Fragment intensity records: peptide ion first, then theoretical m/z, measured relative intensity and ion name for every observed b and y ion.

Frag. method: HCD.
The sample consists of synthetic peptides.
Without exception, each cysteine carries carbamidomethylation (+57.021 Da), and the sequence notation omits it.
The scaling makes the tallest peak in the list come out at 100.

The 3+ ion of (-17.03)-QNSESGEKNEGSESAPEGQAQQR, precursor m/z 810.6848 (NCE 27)
175.119 2 y1
303.178 2 y2
313.114 3 b3
431.236 3 y3
442.157 6 b4
457.228 72 y8^2
492.746 7 y9^2
502.273 5 y4
529.189 4 b5
543.720 3 b10^2
615.747 4 b12^2
630.332 2 y5
687.353 15 y6
723.784 3 b14^2
816.396 8 y7
913.449 100 y8
957.391 3 b9
984.486 6 y9
994.949 2 y19^2
1071.518 5 y10
1086.433 8 b10
1143.455 6 b11
1230.487 4 b12
1359.530 3 b13
1446.562 2 b14
1517.599 5 b15

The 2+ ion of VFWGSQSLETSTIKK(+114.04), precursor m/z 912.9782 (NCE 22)
247.144 7 b2
261.156 16 y1
389.251 23 y2
433.223 6 b3
490.245 8 b4
502.335 5 y3
577.277 3 b5
603.382 7 y4
690.414 11 y5
696.870 5 y12^2
705.336 9 b6
789.910 100 y13^2
791.462 17 y6
863.444 13 y14^2
920.505 27 y7
1033.589 10 y8
1034.494 9 b9
1120.621 23 y9
1135.542 3 b10
1248.679 11 y10
1335.711 6 y11
1392.733 19 y12
1436.706 4 b13
1578.812 4 y13

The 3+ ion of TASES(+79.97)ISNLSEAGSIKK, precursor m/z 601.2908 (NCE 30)
147.113 19 y1
173.092 84 b2
260.124 9 b3
275.208 14 y2
302.195 3 y6^2
366.716 4 y7^2
410.232 18 y8^2
466.774 10 y9^2
475.324 4 y4
523.796 7 y10^2
532.345 33 y5
567.312 28 y11^2
603.382 47 y6
623.854 17 y12^2
707.353 22 y13^2
732.425 38 y7
771.874 5 y14^2
815.390 100 y15^2
819.457 84 y8
850.909 11 y16^2
870.324 16 b8
932.541 14 y9
983.408 9 b9
1046.584 7 y10
1133.616 22 y11

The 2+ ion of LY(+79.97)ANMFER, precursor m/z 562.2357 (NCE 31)
175.119 17 y1
304.162 7 y2
357.121 48 b2
428.158 10 b3
451.230 17 y3
542.201 6 b4
582.270 15 y4
673.242 3 b5
696.313 26 y5
767.350 100 y6
1010.380 57 y7